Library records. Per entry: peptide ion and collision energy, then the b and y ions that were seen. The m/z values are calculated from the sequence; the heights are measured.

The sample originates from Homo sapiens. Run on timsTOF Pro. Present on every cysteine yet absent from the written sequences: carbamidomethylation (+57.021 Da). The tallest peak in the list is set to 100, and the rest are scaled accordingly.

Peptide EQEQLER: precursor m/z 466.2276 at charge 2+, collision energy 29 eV
258.108:36% b2
304.162:29% y2
387.151:27% b3
417.246:100% y3
545.304:31% y4
674.347:52% y5
802.405:34% y6

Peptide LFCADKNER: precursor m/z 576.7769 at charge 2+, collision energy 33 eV
418.204:30% y3
546.299:48% y4
661.326:41% y5
732.363:100% y6
892.394:31% y7
1039.463:21% y8

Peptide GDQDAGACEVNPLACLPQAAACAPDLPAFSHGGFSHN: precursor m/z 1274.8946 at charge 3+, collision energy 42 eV
561.242:43% y5
615.237:49% b7
635.802:69% y12²⁺
741.842:100% y14²⁺
775.268:42% b8
777.360:38% y15²⁺
842.354:52% y8
857.376:28% y16²⁺
892.894:43% y17²⁺
904.310:43% b9
1003.379:20% b10
1076.487:46% y21²⁺
1117.422:39% b11
1133.029:46% y22²⁺
1248.563:50% y24²⁺
1353.631:37% y26²⁺

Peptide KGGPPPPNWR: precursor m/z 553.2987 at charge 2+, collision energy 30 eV
361.198:100% y2
534.303:52% b6
766.399:86% y6
863.452:31% y7
920.474:32% y8
977.495:85% y9

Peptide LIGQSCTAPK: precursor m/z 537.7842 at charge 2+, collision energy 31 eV
244.166:4% y2
284.197:2% b3
315.203:6% y3
412.255:1% b4
416.250:4% y4
499.287:2% b5
576.281:6% y5
663.313:26% y6
760.366:2% b7
791.372:4% y7
831.403:1% b8
848.393:100% y8
961.477:8% y9

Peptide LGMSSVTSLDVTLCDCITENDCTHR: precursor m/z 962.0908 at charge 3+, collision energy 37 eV
312.178:66% y2
413.226:49% y3
476.217:31% b5
575.286:81% b6
653.269:78% y10²⁺
676.333:39% b7
790.798:88% y12²⁺
802.326:68% y6
876.450:58% b9
931.369:37% y7
947.398:37% y15²⁺
1004.911:30% y16²⁺
1032.416:36% y8
1061.453:33% y17²⁺
1090.545:37% b11
1104.970:100% y18²⁺
1155.493:69% y19²⁺
1205.028:26% y20²⁺
1248.544:64% y21²⁺
1292.060:38% y22²⁺
1386.091:96% y24²⁺

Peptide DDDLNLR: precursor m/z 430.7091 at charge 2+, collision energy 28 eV
231.061:16% b2
288.203:23% y2
346.088:18% b3
402.246:32% y3
515.330:54% y4
630.357:100% y5
745.384:24% y6

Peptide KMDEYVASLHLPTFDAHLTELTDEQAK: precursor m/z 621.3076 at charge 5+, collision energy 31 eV
475.251:65% y4
504.212:66% b4
574.296:58% y10²⁺
587.782:60% b10²⁺
590.278:100% y5
642.825:84% y11²⁺
644.324:72% b11²⁺
667.276:78% b5
691.326:50% y6
743.374:58% b13²⁺
766.344:63% b6
804.410:21% y7
908.442:80% y16²⁺
909.940:62% b16²⁺
924.413:16% b8
978.470:48% b17²⁺
1034.500:45% y9
1035.012:67% b18²⁺
1037.497:28% b9
1147.584:46% y10